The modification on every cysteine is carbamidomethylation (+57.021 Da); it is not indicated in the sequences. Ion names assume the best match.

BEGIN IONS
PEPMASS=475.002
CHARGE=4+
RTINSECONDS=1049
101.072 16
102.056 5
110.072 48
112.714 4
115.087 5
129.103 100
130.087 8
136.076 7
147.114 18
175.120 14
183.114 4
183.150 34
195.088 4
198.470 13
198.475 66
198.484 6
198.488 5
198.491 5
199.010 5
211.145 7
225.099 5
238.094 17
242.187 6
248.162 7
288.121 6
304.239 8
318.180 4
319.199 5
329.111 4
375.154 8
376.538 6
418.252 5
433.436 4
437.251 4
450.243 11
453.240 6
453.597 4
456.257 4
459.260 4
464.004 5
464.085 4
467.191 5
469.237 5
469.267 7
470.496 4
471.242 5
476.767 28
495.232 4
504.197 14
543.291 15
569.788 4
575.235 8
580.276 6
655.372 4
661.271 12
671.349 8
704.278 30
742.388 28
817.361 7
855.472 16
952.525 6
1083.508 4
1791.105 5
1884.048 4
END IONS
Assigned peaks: 147.114 [y1], 248.162 [y2], 319.199 [y3], 456.257 [y4], 543.291 [y5], 671.349 [y6], 742.388 [y7], 855.472 [y8], 952.525 [y9], 476.767 [y9++], 318.180 [y9+++], 238.094 [b2], 375.154 [b3], 504.197 [b4], 575.235 [b5], 288.121 [b5++], 704.278 [b6], 817.361 [b7], 129.103 [y1-H2O], 130.087 [y1-NH3], 569.788 [b10-NH3++], 470.496 [precursor-H2O++++], 183.150 [PL-CO internal], 211.145 [PL internal], 225.099 [SH internal], 242.187 [IK internal], 467.191 [HEAE internal], 101.072 [imm(Q)], 102.056 [imm(E)], 110.072 [imm(H)]
Possible identities:
* [+43.0058]-GHHEAEIKPLAQSHATK (0.99)
Modifications: carbamylation on the N-terminus
Monoisotopic mass: 1895.9602 Da
Backbone bonds with an ion: 15 of 16
From protein: Myoglobin (MB, P02144)

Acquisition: The analysed material came from Homo sapiens. The sample: strain: HEK293; material: cells; fraction: 14. The proteins were cleaved with trypsin. Which fragmentation method? HCD.